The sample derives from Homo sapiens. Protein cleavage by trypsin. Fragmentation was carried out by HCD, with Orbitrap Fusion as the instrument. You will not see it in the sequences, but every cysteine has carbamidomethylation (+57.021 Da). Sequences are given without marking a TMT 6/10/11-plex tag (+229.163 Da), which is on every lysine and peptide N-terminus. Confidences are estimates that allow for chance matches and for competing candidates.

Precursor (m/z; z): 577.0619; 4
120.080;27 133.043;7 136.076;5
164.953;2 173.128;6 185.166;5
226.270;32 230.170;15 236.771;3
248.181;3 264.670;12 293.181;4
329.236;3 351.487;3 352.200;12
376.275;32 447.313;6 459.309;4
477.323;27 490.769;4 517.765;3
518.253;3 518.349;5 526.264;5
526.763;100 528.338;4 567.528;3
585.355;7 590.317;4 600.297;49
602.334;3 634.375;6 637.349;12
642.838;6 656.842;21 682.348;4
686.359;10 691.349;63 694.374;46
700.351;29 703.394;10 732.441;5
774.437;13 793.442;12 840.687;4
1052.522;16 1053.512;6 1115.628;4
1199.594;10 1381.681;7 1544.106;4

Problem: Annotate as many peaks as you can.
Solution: y1 376.275; y2 477.323; y3 637.349; y4 694.374; y5 793.442; b4 703.394; b4^2 352.200; b7 1052.522; b7^2 526.763; b8 1199.594; b8^2 600.297; b9^2 656.842; b10^2 700.351; y2-H2O 459.309; b7-NH3^2 518.253; b10-H2O 1381.681; b10-H2O^2 691.349; F immonium 120.080; C(cam) immonium 133.043; whole tag 230.170

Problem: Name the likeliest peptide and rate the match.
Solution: RTTDFSDFLSIVGCTK
Reliability: confident
Close rivals: none found

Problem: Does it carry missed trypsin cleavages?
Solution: Total missed: 1 (after R1).

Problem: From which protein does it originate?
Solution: Cysteine and histidine-rich domain-containing protein 1 (CHORDC1, Q9UHD1), residues 46 to 61.

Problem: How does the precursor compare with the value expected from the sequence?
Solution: Calculation gives m/z 577.0620, hence an error of -0.2 ppm.